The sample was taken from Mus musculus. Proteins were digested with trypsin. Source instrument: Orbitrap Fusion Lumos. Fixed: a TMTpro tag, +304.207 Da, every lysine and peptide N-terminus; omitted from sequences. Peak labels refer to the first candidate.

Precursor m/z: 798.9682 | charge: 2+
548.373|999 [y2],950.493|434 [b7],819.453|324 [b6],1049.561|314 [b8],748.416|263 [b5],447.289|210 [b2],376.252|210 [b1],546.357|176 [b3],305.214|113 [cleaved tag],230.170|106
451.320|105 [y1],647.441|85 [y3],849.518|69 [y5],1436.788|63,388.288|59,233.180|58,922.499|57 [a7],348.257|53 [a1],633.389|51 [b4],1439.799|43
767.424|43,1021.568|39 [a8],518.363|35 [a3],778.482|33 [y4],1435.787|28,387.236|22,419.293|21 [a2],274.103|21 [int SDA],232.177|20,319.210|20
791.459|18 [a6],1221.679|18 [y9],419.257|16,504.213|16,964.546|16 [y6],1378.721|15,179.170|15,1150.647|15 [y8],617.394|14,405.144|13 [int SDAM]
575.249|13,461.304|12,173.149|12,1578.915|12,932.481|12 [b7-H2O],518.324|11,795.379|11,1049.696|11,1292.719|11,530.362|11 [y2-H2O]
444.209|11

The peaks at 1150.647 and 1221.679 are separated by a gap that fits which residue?
A residue mass of 71.037, that of alanine (A), matches the observed gap of 71.032.

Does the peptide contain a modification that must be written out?
Modifications to report: none.

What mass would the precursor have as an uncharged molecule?
(m/z − 1.00728) × 2 = 1595.922 Da.

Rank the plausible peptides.
AAVSDAMVPK 99%

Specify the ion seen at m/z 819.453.
At m/z 819.453: b6, corresponding to the first 6 residues (AAVSDA), charge 1+.

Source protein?
Ankycorbin (Rai14, Q9EP71), residues 776 to 785.